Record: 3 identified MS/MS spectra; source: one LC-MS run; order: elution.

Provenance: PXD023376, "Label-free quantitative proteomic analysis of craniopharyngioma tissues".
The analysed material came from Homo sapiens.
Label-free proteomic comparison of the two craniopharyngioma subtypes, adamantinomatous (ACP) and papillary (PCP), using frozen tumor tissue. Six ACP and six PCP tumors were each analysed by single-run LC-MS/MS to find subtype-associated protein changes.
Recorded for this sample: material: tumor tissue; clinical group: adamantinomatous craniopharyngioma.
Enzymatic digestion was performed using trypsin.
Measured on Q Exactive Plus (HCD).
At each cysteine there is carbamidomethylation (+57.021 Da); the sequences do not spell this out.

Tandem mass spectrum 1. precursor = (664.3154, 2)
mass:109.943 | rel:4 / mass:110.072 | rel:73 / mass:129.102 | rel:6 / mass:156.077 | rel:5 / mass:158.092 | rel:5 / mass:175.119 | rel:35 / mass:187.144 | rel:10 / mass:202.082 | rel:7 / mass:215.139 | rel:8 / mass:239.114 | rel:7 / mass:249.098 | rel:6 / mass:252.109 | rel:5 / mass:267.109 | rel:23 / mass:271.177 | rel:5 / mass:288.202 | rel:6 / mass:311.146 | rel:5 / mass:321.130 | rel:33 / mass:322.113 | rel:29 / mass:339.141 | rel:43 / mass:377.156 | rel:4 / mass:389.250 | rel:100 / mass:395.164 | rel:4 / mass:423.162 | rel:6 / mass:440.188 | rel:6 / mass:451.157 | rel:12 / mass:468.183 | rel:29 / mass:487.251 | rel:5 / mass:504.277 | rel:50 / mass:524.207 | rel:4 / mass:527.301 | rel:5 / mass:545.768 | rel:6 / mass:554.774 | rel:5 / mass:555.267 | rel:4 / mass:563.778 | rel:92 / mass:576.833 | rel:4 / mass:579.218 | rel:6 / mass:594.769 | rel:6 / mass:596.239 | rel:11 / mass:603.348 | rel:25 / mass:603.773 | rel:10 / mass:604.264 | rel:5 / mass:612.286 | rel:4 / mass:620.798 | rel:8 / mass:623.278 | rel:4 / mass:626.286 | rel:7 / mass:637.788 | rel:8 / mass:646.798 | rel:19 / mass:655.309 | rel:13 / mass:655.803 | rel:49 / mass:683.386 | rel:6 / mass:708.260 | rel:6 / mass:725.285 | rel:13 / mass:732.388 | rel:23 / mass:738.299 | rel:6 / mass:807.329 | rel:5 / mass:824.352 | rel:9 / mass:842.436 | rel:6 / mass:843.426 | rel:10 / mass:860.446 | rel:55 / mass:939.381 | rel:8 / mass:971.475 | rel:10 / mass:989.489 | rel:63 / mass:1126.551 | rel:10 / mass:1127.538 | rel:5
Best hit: SNHEEEVNTLR, probability 0.99
Monoisotopic mass: 1326.6164 Da; Bonds covered: 7 of 10; Order not fixed by the main ion series: E5-N8
Ions assigned:
mass:109.943 | rel:4 | assignment:unknown / mass:110.072 | rel:73 | assignment:imm. H / mass:129.102 | rel:6 | assignment:unknown / mass:156.077 | rel:5 | assignment:unknown / mass:158.092 | rel:5 | assignment:y1-NH3 / mass:175.119 | rel:35 | assignment:y1 / mass:187.144 | rel:10 | assignment:internal-TL-CO / mass:202.082 | rel:7 | assignment:b2 / mass:215.139 | rel:8 | assignment:internal-TL / mass:239.114 | rel:7 | assignment:internal-HE-CO / mass:249.098 | rel:6 | assignment:internal-HE-H2O / mass:252.109 | rel:5 | assignment:internal-NH / mass:267.109 | rel:23 | assignment:internal-HE / mass:271.177 | rel:5 | assignment:y2-NH3 / mass:288.202 | rel:6 | assignment:y2 / mass:311.146 | rel:5 | assignment:a3 / mass:321.130 | rel:33 | assignment:b3-H2O / mass:322.113 | rel:29 | assignment:b3-NH3 / mass:339.141 | rel:43 | assignment:b3 / mass:377.156 | rel:4 | assignment:unknown / mass:389.250 | rel:100 | assignment:y3 / mass:395.164 | rel:4 | assignment:unknown / mass:423.162 | rel:6 | assignment:unknown / mass:440.188 | rel:6 | assignment:a4 / mass:451.157 | rel:12 | assignment:b4-NH3 / mass:468.183 | rel:29 | assignment:b4 / mass:487.251 | rel:5 | assignment:unknown / mass:504.277 | rel:50 | assignment:unknown / mass:524.207 | rel:4 | assignment:unknown / mass:527.301 | rel:5 | assignment:unknown / mass:545.768 | rel:6 | assignment:unknown / mass:554.774 | rel:5 | assignment:y9-H2O++ / mass:555.267 | rel:4 | assignment:y9-NH3++ / mass:563.778 | rel:92 | assignment:y9++ / mass:576.833 | rel:4 | assignment:unknown / mass:579.218 | rel:6 | assignment:b5-H2O / mass:594.769 | rel:6 | assignment:unknown / mass:596.239 | rel:11 | assignment:unknown / mass:603.348 | rel:25 | assignment:unknown / mass:603.773 | rel:10 | assignment:unknown / mass:604.264 | rel:5 | assignment:unknown / mass:612.286 | rel:4 | assignment:y10-NH3++ / mass:620.798 | rel:8 | assignment:y10++ / mass:623.278 | rel:4 | assignment:unknown / mass:626.286 | rel:7 | assignment:unknown / mass:637.788 | rel:8 | assignment:unknown / mass:646.798 | rel:19 | assignment:unknown / mass:655.309 | rel:13 | assignment:parent-H2O++ / mass:655.803 | rel:49 | assignment:parent-NH3++ / mass:683.386 | rel:6 | assignment:unknown / mass:708.260 | rel:6 | assignment:b6-H2O / mass:725.285 | rel:13 | assignment:unknown / mass:732.388 | rel:23 | assignment:unknown / mass:738.299 | rel:6 | assignment:unknown / mass:807.329 | rel:5 | assignment:b7-H2O / mass:824.352 | rel:9 | assignment:unknown / mass:842.436 | rel:6 | assignment:y7-H2O / mass:843.426 | rel:10 | assignment:y7-NH3 / mass:860.446 | rel:55 | assignment:y7 / mass:939.381 | rel:8 | assignment:b8 / mass:971.475 | rel:10 | assignment:y8-H2O / mass:989.489 | rel:63 | assignment:y8 / mass:1126.551 | rel:10 | assignment:y9 / mass:1127.538 | rel:5 | assignment:unknown

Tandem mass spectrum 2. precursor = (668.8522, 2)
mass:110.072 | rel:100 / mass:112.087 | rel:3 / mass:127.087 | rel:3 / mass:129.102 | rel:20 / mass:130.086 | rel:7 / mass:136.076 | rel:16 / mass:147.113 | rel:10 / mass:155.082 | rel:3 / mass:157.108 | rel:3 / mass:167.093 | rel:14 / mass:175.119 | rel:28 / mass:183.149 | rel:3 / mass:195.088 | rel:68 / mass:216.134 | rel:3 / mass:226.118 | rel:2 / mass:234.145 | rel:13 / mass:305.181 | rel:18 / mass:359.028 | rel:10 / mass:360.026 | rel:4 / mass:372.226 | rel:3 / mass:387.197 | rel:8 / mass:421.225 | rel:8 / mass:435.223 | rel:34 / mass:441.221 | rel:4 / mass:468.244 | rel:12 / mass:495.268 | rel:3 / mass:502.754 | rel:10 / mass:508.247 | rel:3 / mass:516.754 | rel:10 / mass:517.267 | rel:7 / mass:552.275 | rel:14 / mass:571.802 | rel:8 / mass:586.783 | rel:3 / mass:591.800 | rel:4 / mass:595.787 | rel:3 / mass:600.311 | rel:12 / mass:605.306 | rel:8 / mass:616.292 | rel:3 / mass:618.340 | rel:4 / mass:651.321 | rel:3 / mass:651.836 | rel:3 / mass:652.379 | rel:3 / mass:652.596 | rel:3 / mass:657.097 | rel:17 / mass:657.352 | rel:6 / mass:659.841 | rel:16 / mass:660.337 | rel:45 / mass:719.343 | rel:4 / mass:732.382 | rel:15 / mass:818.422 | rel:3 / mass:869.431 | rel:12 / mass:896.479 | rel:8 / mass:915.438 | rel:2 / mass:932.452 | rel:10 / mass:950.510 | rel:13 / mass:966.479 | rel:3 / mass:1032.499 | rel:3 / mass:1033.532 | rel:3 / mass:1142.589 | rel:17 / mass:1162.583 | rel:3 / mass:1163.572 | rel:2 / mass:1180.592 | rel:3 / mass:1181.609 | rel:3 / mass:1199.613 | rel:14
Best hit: RTEPVALEHER, probability 0.98
Monoisotopic mass: 1335.6895 Da; Bonds covered: 5 of 10; Order not fixed by the main ion series: T2-E3, P4-E8
Ions assigned:
mass:110.072 | rel:100 | assignment:imm. H / mass:112.087 | rel:3 | assignment:imm. R-NH3 / mass:127.087 | rel:3 | assignment:unknown / mass:129.102 | rel:20 | assignment:unknown / mass:130.086 | rel:7 | assignment:unknown / mass:136.076 | rel:16 | assignment:unknown / mass:147.113 | rel:10 | assignment:unknown / mass:155.082 | rel:3 | assignment:unknown / mass:157.108 | rel:3 | assignment:y1-H2O / mass:167.093 | rel:14 | assignment:unknown / mass:175.119 | rel:28 | assignment:y1 / mass:183.149 | rel:3 | assignment:unknown / mass:195.088 | rel:68 | assignment:unknown / mass:216.134 | rel:3 | assignment:unknown / mass:226.118 | rel:2 | assignment:unknown / mass:234.145 | rel:13 | assignment:unknown / mass:305.181 | rel:18 | assignment:unknown / mass:359.028 | rel:10 | assignment:unknown / mass:360.026 | rel:4 | assignment:unknown / mass:372.226 | rel:3 | assignment:unknown / mass:387.197 | rel:8 | assignment:b3 / mass:421.225 | rel:8 | assignment:unknown / mass:435.223 | rel:34 | assignment:unknown / mass:441.221 | rel:4 | assignment:y3 / mass:468.244 | rel:12 | assignment:unknown / mass:495.268 | rel:3 | assignment:unknown / mass:502.754 | rel:10 | assignment:unknown / mass:508.247 | rel:3 | assignment:unknown / mass:516.754 | rel:10 | assignment:unknown / mass:517.267 | rel:7 | assignment:b9++ / mass:552.275 | rel:14 | assignment:unknown / mass:571.802 | rel:8 | assignment:unknown / mass:586.783 | rel:3 | assignment:unknown / mass:591.800 | rel:4 | assignment:unknown / mass:595.787 | rel:3 | assignment:unknown / mass:600.311 | rel:12 | assignment:unknown / mass:605.306 | rel:8 | assignment:unknown / mass:616.292 | rel:3 | assignment:unknown / mass:618.340 | rel:4 | assignment:unknown / mass:651.321 | rel:3 | assignment:unknown / mass:651.836 | rel:3 | assignment:unknown / mass:652.379 | rel:3 | assignment:unknown / mass:652.596 | rel:3 | assignment:unknown / mass:657.097 | rel:17 | assignment:unknown / mass:657.352 | rel:6 | assignment:unknown / mass:659.841 | rel:16 | assignment:parent-H2O++ / mass:660.337 | rel:45 | assignment:parent-NH3++ / mass:719.343 | rel:4 | assignment:unknown / mass:732.382 | rel:15 | assignment:unknown / mass:818.422 | rel:3 | assignment:unknown / mass:869.431 | rel:12 | assignment:unknown / mass:896.479 | rel:8 | assignment:b8 / mass:915.438 | rel:2 | assignment:unknown / mass:932.452 | rel:10 | assignment:unknown / mass:950.510 | rel:13 | assignment:y8 / mass:966.479 | rel:3 | assignment:unknown / mass:1032.499 | rel:3 | assignment:unknown / mass:1033.532 | rel:3 | assignment:b9 / mass:1142.589 | rel:17 | assignment:unknown / mass:1162.583 | rel:3 | assignment:b10 / mass:1163.572 | rel:2 | assignment:y10-NH3 / mass:1180.592 | rel:3 | assignment:y10 / mass:1181.609 | rel:3 | assignment:unknown / mass:1199.613 | rel:14 | assignment:unknown

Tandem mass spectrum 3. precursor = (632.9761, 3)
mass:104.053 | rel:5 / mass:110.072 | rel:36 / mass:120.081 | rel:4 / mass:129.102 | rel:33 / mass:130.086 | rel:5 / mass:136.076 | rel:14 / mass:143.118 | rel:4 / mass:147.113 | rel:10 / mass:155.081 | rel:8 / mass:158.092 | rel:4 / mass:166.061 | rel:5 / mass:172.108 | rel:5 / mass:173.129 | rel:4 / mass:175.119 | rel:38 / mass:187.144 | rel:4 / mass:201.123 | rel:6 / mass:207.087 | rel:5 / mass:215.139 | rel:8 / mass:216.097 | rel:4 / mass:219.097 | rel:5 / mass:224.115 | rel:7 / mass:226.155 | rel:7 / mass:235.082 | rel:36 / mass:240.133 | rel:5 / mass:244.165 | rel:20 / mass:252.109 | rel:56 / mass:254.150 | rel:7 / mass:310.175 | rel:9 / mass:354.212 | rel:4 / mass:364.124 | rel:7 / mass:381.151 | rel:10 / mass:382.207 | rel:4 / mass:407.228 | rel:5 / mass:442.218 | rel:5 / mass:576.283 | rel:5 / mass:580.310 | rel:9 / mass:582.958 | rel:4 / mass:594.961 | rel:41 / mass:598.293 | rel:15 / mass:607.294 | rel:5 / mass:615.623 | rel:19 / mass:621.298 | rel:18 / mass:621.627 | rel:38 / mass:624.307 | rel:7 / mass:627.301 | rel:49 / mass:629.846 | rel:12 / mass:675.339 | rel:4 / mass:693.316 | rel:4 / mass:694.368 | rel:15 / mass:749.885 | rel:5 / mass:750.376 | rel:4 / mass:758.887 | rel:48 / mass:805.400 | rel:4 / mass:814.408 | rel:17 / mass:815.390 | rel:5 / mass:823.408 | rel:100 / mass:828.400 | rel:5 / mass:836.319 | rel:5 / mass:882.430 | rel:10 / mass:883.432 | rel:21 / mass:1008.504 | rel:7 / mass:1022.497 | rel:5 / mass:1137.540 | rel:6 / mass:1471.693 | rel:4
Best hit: NHEEEVNTLRSQLGDR, probability 0.90
Monoisotopic mass: 1895.9086 Da; Bonds covered: 8 of 15; Order not fixed by the main ion series: N7-R10, S11-D15
Ions assigned:
mass:104.053 | rel:5 | assignment:unknown / mass:110.072 | rel:36 | assignment:imm. H / mass:120.081 | rel:4 | assignment:unknown / mass:129.102 | rel:33 | assignment:unknown / mass:130.086 | rel:5 | assignment:unknown / mass:136.076 | rel:14 | assignment:unknown / mass:143.118 | rel:4 | assignment:unknown / mass:147.113 | rel:10 | assignment:unknown / mass:155.081 | rel:8 | assignment:unknown / mass:158.092 | rel:4 | assignment:y1-NH3 / mass:166.061 | rel:5 | assignment:unknown / mass:172.108 | rel:5 | assignment:unknown / mass:173.129 | rel:4 | assignment:unknown / mass:175.119 | rel:38 | assignment:y1 / mass:187.144 | rel:4 | assignment:internal-TL-CO / mass:201.123 | rel:6 | assignment:unknown / mass:207.087 | rel:5 | assignment:unknown / mass:215.139 | rel:8 | assignment:internal-TL / mass:216.097 | rel:4 | assignment:internal-NT / mass:219.097 | rel:5 | assignment:unknown / mass:224.115 | rel:7 | assignment:a2 / mass:226.155 | rel:7 | assignment:unknown / mass:235.082 | rel:36 | assignment:b2-NH3 / mass:240.133 | rel:5 | assignment:unknown / mass:244.165 | rel:20 | assignment:unknown / mass:252.109 | rel:56 | assignment:b2 / mass:254.150 | rel:7 | assignment:unknown / mass:310.175 | rel:9 | assignment:unknown / mass:354.212 | rel:4 | assignment:unknown / mass:364.124 | rel:7 | assignment:b3-NH3 / mass:381.151 | rel:10 | assignment:b3 / mass:382.207 | rel:4 | assignment:unknown / mass:407.228 | rel:5 | assignment:unknown / mass:442.218 | rel:5 | assignment:unknown / mass:576.283 | rel:5 | assignment:unknown / mass:580.310 | rel:9 | assignment:y10++ / mass:582.958 | rel:4 | assignment:unknown / mass:594.961 | rel:41 | assignment:y15+++ / mass:598.293 | rel:15 | assignment:unknown / mass:607.294 | rel:5 | assignment:unknown / mass:615.623 | rel:19 | assignment:unknown / mass:621.298 | rel:18 | assignment:unknown / mass:621.627 | rel:38 | assignment:unknown / mass:624.307 | rel:7 | assignment:unknown / mass:627.301 | rel:49 | assignment:parent-NH3+++ / mass:629.846 | rel:12 | assignment:y11++ / mass:675.339 | rel:4 | assignment:y6 / mass:693.316 | rel:4 | assignment:unknown / mass:694.368 | rel:15 | assignment:y12++ / mass:749.885 | rel:5 | assignment:y13-H2O++ / mass:750.376 | rel:4 | assignment:y13-NH3++ / mass:758.887 | rel:48 | assignment:y13++ / mass:805.400 | rel:4 | assignment:unknown / mass:814.408 | rel:17 | assignment:y7-NH3 / mass:815.390 | rel:5 | assignment:unknown / mass:823.408 | rel:100 | assignment:y14++ / mass:828.400 | rel:5 | assignment:unknown / mass:836.319 | rel:5 | assignment:unknown / mass:882.430 | rel:10 | assignment:unknown / mass:883.432 | rel:21 | assignment:y15-NH3++ / mass:1008.504 | rel:7 | assignment:unknown / mass:1022.497 | rel:5 | assignment:unknown / mass:1137.540 | rel:6 | assignment:unknown / mass:1471.693 | rel:4 | assignment:unknown